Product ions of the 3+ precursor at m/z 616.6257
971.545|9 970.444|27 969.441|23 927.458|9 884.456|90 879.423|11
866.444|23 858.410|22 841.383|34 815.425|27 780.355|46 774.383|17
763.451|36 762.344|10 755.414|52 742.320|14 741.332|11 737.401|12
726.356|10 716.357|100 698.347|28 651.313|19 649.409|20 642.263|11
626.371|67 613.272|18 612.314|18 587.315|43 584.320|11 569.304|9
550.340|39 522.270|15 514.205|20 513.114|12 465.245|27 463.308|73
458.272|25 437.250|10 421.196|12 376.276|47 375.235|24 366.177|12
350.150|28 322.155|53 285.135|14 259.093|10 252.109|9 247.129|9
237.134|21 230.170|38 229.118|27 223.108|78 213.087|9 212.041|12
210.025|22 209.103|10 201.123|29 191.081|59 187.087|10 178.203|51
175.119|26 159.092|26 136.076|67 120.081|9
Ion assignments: Imm-F 120.081; y1+ 175.119; a2+ 201.123; b2+ 229.118; y3+ 375.235; b7++ 421.196; a4+ 437.250; y4-CH4SO+ 458.272; b4+ 465.245; y4+ 522.270; a5+ 584.320; y5-CH4SO+ 587.315; b5+ 612.314; y5+ 651.313; y6-CH4SO+ 716.357; b6+ 726.356; y6-H2O+ 762.344; y6+ 780.355; y7-CH4SO+ 815.425; b7+ 841.383; y7+ 879.423; b8+ 969.441; b8+ iso1 970.444
Hits:
#1 VEVHFNDQVEEM[+15.9949]SIR (0.99)
Elemental formula: C78H122N22O28S | Monoisotopic mass: 1846.8520 Da | Precursor mass error: +1.8 ppm | Explained intensity: 33% | Protein: Tubulin-specific chaperone cofactor E-like protein (Tbcel, Q8C5W3) | Observed mass: 1846.855 Da

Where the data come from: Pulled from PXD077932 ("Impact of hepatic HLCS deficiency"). Sample organism: Mus musculus. The sample: run type: fraction series; material: liver; genotype: Hlcs floxed; time: 24 h fasted; tmt mix: eGFP-injected control and iCre-injected Hlcs liver knockout; fraction: 20. The enzyme used for digestion was trypsin. Run on Orbitrap Fusion Lumos, fragmented with HCD.